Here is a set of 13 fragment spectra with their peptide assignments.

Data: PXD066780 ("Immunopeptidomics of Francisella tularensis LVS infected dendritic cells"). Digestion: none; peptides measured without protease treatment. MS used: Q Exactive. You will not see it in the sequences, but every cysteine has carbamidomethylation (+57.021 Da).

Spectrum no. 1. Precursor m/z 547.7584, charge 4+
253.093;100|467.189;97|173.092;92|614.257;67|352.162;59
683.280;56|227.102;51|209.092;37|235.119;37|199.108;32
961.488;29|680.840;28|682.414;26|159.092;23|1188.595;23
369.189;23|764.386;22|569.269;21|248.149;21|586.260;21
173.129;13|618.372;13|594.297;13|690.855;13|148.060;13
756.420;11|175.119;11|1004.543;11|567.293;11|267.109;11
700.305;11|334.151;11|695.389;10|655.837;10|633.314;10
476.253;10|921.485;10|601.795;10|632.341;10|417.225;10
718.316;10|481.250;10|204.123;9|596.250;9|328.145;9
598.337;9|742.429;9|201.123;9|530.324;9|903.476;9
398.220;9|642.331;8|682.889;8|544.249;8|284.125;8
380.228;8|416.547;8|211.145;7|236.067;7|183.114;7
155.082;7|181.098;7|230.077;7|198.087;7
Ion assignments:
173.092  y2+
586.260  y5+
567.293  y10++
253.093  b2+
352.162  b3+
467.189  b4+
614.257  b5+
155.082  y2-H2O+
284.125  y3-H2O+
334.151  b3-H2O+
596.250  b5-H2O+
683.280  b6-H2O+
173.129  internal TV-CO
183.114  internal TV-H2O
199.108  internal PE-CO
201.123  internal TV
209.092  internal PE-H2O
227.102  internal PE
235.119  internal PH
267.109  internal HE
398.220  internal LFH
695.389  internal PHTVLF
Suggested sequence: DHVDFSQPEPHTVLFHEPG
Probability correct: 90%
Error: +1.1 ppm
Share of listed intensity explained: 59%
Organism: Mus musculus
Precursor neutral mass: 2187.004 Da
Order taken from the database: D1-H2, S6-E9, P10-L14, F15-E17, P18-G19

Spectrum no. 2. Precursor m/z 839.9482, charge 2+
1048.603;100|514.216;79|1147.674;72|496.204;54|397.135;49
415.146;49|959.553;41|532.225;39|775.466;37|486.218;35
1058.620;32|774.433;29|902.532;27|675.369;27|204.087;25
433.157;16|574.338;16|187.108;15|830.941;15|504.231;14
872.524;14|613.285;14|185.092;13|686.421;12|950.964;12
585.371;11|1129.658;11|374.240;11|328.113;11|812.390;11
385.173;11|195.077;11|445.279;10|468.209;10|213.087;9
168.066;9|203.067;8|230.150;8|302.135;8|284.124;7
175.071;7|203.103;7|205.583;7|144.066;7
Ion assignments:
374.240  y4+
445.279  y5+
775.466  y8+
1048.603  y11+
1147.674  y12+
574.338  y12++
433.157  b4+
532.225  b5+
1129.658  y12-H2O+
213.087  b2-H2O+
328.113  b3-H2O+
415.146  b4-H2O+
514.216  b5-H2O+
613.285  b6-H2O+
203.103  a2+
504.231  a5+
830.941  prec-H2O++
175.071  internal SS
187.108  internal SV
203.067  internal DS
230.150  internal TK
284.124  internal DSV-H2O
302.135  internal DSV
Suggested sequence: ETDSVVSSVTTKAKGVA
Probability correct: 90%
Error: +2.0 ppm
Share of listed intensity explained: 56%
Organism: Mus musculus
Precursor neutral mass: 1677.882 Da
Order taken from the database: E1-S4, S7-V9, T10-K12, K14-A17

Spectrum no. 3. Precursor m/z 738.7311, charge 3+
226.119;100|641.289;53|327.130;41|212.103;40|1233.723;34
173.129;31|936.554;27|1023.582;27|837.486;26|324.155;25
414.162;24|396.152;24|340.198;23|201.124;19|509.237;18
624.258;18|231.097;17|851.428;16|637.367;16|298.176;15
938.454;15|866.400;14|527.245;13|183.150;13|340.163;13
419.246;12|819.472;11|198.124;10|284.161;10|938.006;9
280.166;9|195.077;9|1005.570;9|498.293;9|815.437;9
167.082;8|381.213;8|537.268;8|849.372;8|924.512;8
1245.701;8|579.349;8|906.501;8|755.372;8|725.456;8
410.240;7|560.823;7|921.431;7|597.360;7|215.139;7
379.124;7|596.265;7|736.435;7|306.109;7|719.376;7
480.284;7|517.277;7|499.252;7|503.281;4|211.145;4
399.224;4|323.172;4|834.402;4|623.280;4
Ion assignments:
212.103  b2+
340.198  b3+
637.367  b6+
837.486  b8+
419.246  b8++
936.554  b9+
1023.582  b10+
560.823  b11++
1233.723  b12+
226.119  y2-H2O+
324.155  y3-NH3+
866.400  y8-H2O+
195.077  b2-NH3+
323.172  b3-NH3+
819.472  b8-H2O+
410.240  b8-H2O++
1005.570  b10-H2O+
280.166  internal PTV-H2O
284.161  internal VSP
298.176  internal PTV
327.130  internal PND
340.163  internal NPQ
399.224  internal PTVT
414.162  internal PNDS
498.293  internal PTVTV
527.245  internal PNDSI
537.268  internal PLPND
597.360  internal PTVTVV
641.289  internal PNDSIN
Suggested sequence: PNKPTVTVVSPLPNDSINPQP
Probability correct: 90%
Error: +1.0 ppm
Share of listed intensity explained: 63%
Organism: Mus musculus
Precursor neutral mass: 2213.171 Da
Order taken from the database: P1-N2, P4-V6, T7-V8, P13-P21

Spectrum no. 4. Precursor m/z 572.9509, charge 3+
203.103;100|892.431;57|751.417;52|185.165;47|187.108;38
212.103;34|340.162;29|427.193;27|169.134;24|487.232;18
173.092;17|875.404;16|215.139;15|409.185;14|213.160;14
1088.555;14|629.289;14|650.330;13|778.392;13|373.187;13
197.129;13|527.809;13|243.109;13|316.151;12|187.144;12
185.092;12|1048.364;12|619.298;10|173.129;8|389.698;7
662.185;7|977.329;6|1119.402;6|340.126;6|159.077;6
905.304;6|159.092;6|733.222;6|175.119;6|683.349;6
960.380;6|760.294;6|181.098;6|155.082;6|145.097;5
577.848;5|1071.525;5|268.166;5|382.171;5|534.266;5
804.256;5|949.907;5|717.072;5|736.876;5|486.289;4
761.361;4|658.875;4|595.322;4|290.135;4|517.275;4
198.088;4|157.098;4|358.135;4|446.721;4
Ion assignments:
203.103  y2+
290.135  y3+
629.289  y6+
650.330  b6+
778.392  b7+
389.698  b7++
892.431  b8+
446.721  b8++
1088.555  b10+
185.092  y2-H2O+
761.361  b7-NH3+
875.404  b8-NH3+
1071.525  b10-NH3+
340.162  internal QNP
373.187  internal PFQ
427.193  internal PNQS
487.232  internal PFQN
683.349  internal PFQNPV
Suggested sequence: GGYKPFQNPVPNQSPS
Probability correct: 90%
Error: +2.4 ppm
Share of listed intensity explained: 42%
Organism: Mus musculus
Precursor neutral mass: 1715.831 Da
Order taken from the database: G1-F6, P9-V10, P11-Q13, P15-S16

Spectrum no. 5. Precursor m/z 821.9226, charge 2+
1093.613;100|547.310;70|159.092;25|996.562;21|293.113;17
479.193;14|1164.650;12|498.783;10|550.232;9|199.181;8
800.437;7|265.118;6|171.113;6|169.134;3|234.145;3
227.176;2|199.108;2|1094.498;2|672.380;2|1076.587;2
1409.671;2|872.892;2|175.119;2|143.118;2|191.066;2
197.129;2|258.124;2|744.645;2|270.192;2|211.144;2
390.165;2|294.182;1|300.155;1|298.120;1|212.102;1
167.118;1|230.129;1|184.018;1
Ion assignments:
175.119  y1+
672.380  y6+
800.437  y7+
996.562  y9+
498.783  y9++
1093.613  y10+
547.310  y10++
1164.650  y11+
293.113  b2+
479.193  b3+
550.232  b4+
1076.587  y10-NH3+
265.118  a2+
169.134  internal PV-CO
197.129  internal PV
230.129  internal WA-CO
258.124  internal WA
294.182  internal PPV
159.092  imm. W
Suggested sequence: YEWAPPVQNQALAR
Probability correct: 99%
Error: +2.6 ppm
Share of listed intensity explained: 87%
Organism: Mus musculus
Precursor neutral mass: 1641.831 Da
Order taken from the database: Y1-E2, P6-V7, N9-A13

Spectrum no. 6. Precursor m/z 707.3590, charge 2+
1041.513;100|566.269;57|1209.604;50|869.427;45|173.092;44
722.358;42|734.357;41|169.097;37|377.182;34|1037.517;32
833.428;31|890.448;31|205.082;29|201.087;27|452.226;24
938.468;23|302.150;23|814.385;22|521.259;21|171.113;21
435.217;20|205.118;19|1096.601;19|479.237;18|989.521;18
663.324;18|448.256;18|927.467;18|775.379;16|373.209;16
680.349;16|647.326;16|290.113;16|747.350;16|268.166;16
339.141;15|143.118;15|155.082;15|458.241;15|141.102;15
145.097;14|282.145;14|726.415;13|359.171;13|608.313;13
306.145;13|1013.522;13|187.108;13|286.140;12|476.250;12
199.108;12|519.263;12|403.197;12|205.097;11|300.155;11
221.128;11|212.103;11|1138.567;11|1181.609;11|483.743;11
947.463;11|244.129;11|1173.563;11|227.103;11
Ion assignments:
205.118  y2+
373.209  y4+
938.468  y10+
173.092  b2+
377.182  b4+
476.250  b5+
814.385  b9+
927.467  b10+
1041.513  b11+
521.259  b11++
1138.567  b12+
1209.604  b13+
187.108  y2-H2O+
833.428  y9-H2O+
663.324  y14-NH3++
155.082  b2-H2O+
302.150  b3-H2O+
359.171  b4-H2O+
458.241  b5-H2O+
145.097  a2+
448.256  a5+
1013.522  a11+
1181.609  a13+
141.102  internal PA-CO
143.118  internal AV-CO
169.097  internal PA
171.113  internal AV
205.097  internal FG
212.103  internal NP
244.129  internal GVS
268.166  internal PAV
306.145  internal TFG
339.141  internal SGGH
Suggested sequence: ATFGVSGGHINPAVS
Probability correct: 99%
Error: -1.0 ppm
Share of listed intensity explained: 53%
Organism: Mus musculus
Precursor neutral mass: 1412.703 Da
Order taken from the database: A1-T2, F3-G4, S6-H9, V14-S15

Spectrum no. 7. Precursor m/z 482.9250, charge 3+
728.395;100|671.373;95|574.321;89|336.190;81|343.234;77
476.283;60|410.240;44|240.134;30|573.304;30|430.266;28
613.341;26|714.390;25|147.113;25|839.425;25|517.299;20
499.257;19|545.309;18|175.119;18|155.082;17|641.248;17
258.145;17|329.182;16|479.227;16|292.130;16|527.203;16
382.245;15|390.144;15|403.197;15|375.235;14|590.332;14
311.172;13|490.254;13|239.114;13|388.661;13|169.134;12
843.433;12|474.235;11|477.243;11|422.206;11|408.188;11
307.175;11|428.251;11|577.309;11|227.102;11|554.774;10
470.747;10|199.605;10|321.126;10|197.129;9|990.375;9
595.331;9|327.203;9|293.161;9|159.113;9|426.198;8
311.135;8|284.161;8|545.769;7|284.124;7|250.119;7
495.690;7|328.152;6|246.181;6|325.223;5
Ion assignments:
147.113  y1+
246.181  y2+
343.234  y3+
430.266  y4+
517.299  y5+
574.321  y6+
671.373  y7+
336.190  y7++
728.395  y8+
258.145  b2+
329.182  b3+
428.251  b4+
325.223  y3-H2O+
839.425  y9-NH3+
240.134  b2-H2O+
311.172  b3-H2O+
410.240  b4-H2O+
573.304  b5-H2O+
155.082  internal GP
169.134  internal PV-CO
197.129  internal PV
284.161  internal SPV
292.130  internal YQ
426.198  internal PGSSP
Suggested sequence: EKAVYQGPGSSPVK
Probability correct: 99%
Error: +1.2 ppm
Share of listed intensity explained: 59%
Organism: Mus musculus
Precursor neutral mass: 1445.753 Da
Order taken from the database: E1-K2, Y5-Q6

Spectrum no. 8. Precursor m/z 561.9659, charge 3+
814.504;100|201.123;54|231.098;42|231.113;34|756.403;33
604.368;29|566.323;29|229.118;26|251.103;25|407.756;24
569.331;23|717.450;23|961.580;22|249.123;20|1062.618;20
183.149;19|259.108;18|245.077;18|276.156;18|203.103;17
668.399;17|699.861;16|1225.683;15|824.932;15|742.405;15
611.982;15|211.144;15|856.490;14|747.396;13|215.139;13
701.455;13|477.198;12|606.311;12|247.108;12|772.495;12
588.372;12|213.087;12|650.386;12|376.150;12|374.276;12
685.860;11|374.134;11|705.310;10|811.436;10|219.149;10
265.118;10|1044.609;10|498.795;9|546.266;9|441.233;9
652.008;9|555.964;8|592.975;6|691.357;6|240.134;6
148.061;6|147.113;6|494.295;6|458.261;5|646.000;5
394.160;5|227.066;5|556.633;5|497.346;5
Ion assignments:
147.113  y1+
374.276  y3+
604.368  y5+
717.450  y6+
814.504  y7+
407.756  y7++
961.580  y8+
1062.618  y9+
1225.683  y10+
229.118  b2+
1044.609  y9-H2O+
705.310  b6-H2O+
201.123  a2+
555.964  prec-H2O+++
376.150  internal TEY-H2O
394.160  internal TEY
441.233  internal PLTE
458.261  internal TEKV
569.331  internal PLTEK
668.399  internal PLTEKV
Suggested sequence: VETEYTFPLTEKVK
Probability correct: 99%
Error: -0.5 ppm
Share of listed intensity explained: 41%
Organism: Mus musculus
Precursor neutral mass: 1682.876 Da
Order taken from the database: V1-E2, T3-E4, T10-E11, K12-V13

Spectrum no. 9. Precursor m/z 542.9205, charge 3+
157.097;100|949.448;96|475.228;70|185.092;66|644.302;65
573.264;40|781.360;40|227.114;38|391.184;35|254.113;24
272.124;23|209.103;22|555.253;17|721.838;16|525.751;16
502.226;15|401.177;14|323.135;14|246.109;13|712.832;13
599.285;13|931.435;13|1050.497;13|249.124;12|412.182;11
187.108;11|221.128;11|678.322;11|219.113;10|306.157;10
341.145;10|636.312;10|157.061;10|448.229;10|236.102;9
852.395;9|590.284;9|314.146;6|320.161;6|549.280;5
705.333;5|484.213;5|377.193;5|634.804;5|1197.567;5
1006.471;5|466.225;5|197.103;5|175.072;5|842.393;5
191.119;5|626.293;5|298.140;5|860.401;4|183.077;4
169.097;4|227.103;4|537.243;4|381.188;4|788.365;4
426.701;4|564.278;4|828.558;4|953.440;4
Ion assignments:
227.114  y2+
314.146  y3+
401.177  y4+
502.226  y5+
573.264  y6+
644.302  y7+
781.360  y8+
391.184  y8++
852.395  y9+
426.701  y9++
949.448  y10+
475.228  y10++
1050.497  y11+
525.751  y11++
1197.567  y12+
599.285  y12++
634.804  y13++
721.838  y15++
185.092  b2+
272.124  b3+
209.103  y2-H2O+
484.213  y5-H2O+
555.253  y6-H2O+
626.293  y7-H2O+
931.435  y10-H2O+
466.225  y10-H2O++
590.284  y12-H2O++
712.832  y15-H2O++
254.113  b3-H2O+
341.145  b4-H2O+
412.182  b5-H2O+
157.097  a2+
537.243  prec-NH3+++
157.061  internal SS-H2O
169.097  internal PA
175.072  internal SS
191.119  internal AF-CO
219.113  internal AF
221.128  internal FT-CO
246.109  internal SSA
249.124  internal FT
306.157  internal PAH
320.161  internal AFT
377.193  internal PAHA
381.188  internal HAAT
448.229  internal PAHAA
549.280  internal PAHAAT
Suggested sequence: SPSSAFTPAHAATSSHA
Probability correct: 99%
Error: -2.3 ppm
Share of listed intensity explained: 90%
Organism: Mus musculus
Precursor neutral mass: 1625.740 Da
Order taken from the database: S1-P2, H16-A17

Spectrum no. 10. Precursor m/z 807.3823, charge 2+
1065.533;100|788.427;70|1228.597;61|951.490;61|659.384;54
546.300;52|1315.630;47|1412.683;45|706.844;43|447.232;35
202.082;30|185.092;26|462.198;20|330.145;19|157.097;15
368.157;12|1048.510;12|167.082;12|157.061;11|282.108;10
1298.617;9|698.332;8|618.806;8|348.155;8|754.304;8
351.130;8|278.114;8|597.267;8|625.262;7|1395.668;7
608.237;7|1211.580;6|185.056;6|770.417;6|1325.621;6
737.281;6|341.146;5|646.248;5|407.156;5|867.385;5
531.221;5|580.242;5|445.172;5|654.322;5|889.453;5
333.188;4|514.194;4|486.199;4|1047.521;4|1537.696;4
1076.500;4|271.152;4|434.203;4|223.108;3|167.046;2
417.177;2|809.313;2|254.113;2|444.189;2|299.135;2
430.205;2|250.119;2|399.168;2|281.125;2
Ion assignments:
333.188  y3+
447.232  y4+
546.300  y5+
659.384  y6+
788.427  y7+
951.490  y8+
1065.533  y9+
1228.597  y10+
1315.630  y11+
1412.683  y12+
706.844  y12++
202.082  b2+
299.135  b3+
430.205  y4-NH3+
770.417  y7-H2O+
1047.521  y9-H2O+
1048.510  y9-NH3+
1211.580  y10-NH3+
698.332  y12-NH3++
185.056  b2-NH3+
281.125  b3-H2O+
282.108  b3-NH3+
368.157  b4-H2O+
531.221  b5-H2O+
646.248  b6-NH3+
809.313  b7-NH3+
157.097  internal PS-CO
167.082  internal PS-H2O
185.092  internal PS
250.119  internal YN-CO
271.152  internal NR
278.114  internal YN
330.145  internal PSY-H2O
348.155  internal PSY
407.156  internal NYE
462.198  internal NPSY
625.262  internal PSYNY
754.304  internal PSYNYE
Suggested sequence: SNPSYNYEIVNRAS
Probability correct: 99%
Error: +1.2 ppm
Share of listed intensity explained: 86%
Organism: Mus musculus
Precursor neutral mass: 1612.750 Da
Order taken from the database: S1-N2, R12-S14

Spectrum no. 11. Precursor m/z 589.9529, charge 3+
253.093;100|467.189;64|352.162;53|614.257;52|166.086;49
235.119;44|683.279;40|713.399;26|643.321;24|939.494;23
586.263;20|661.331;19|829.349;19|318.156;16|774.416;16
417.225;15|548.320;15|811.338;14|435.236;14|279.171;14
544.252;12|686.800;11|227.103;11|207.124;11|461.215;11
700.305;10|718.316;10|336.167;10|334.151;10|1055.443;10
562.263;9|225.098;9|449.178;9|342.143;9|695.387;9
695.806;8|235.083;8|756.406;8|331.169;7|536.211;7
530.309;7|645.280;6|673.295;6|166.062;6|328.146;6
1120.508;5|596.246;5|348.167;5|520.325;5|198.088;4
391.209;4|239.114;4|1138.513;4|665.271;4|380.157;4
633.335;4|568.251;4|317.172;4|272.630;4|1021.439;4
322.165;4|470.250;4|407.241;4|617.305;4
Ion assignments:
166.086  y1+
279.171  y2+
713.399  y6+
939.494  y8+
470.250  y8++
253.093  b2+
352.162  b3+
467.189  b4+
614.257  b5+
829.349  b7+
1055.443  b9+
645.280  b11++
695.806  b12++
695.387  y6-H2O+
235.083  b2-H2O+
334.151  b3-H2O+
449.178  b4-H2O+
596.246  b5-H2O+
683.279  b6-H2O+
342.143  b6-H2O++
811.338  b7-H2O+
686.800  b12-H2O++
225.098  a2+
586.263  a5+
207.124  internal PH-CO
227.103  internal PE
235.119  internal PH
239.114  internal HT
318.156  internal PHT-H2O
336.167  internal PHT
435.236  internal PHTV
461.215  internal PEPH
548.320  internal PHTVL
562.263  internal PEPHT
661.331  internal PEPHTV
Suggested sequence: DHVDFSQPEPHTVLF
Probability correct: 99%
Error: +5.9 ppm
Share of listed intensity explained: 79%
Organism: Mus musculus
Precursor neutral mass: 1766.837 Da
Order taken from the database: D1-H2, S6-Q7, P8-E9, P10-H11

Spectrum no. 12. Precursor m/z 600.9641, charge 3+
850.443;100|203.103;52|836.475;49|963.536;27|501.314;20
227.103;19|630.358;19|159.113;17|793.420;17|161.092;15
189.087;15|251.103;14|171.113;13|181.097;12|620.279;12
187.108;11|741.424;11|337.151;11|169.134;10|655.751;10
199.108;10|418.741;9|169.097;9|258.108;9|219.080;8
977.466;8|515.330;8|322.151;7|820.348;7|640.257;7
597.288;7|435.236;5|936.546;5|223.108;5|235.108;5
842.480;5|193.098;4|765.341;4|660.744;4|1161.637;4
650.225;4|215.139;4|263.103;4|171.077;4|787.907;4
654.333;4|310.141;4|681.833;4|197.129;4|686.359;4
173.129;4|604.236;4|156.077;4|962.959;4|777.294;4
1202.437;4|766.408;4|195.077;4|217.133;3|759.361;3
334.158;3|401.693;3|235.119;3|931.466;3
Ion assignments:
501.314  y4+
630.358  y5+
793.420  y6+
850.443  y7+
963.536  y8+
1161.637  y10+
189.087  b2+
640.257  b6+
171.077  b2-H2O+
258.108  b3-H2O+
820.348  b8-H2O+
161.092  a2+
Suggested sequence: TSSYSNPTIGYENRVL
Probability correct: 90%
Error: +0.8 ppm
Share of listed intensity explained: 36%
Organism: Mus musculus
Precursor neutral mass: 1799.870 Da
Order taken from the database: T1-S2, S3-N6, P7-T8, N13-L16

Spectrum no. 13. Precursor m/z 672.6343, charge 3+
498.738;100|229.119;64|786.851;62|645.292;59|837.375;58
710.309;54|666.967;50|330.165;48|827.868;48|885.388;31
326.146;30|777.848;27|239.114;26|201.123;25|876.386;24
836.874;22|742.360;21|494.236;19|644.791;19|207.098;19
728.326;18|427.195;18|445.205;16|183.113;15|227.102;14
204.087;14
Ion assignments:
207.098  y2+
445.205  y4+
728.326  y7+
229.119  b2+
330.165  b3+
498.738  b8++
644.791  b10++
836.874  b14++
326.146  y3-H2O+
427.195  y4-H2O+
710.309  y7-H2O+
885.388  y15-H2O++
827.868  b14-H2O++
201.123  a2+
227.102  internal PE
239.114  internal TH
Suggested sequence: LDTVCRHNYEGPETHTS
Probability correct: 90%
Error: +0.4 ppm
Share of listed intensity explained: 61%
Precursor neutral mass: 2014.881 Da
Order taken from the database: L1-D2, V4-N8, Y9-E10, G11-E13, T16-S17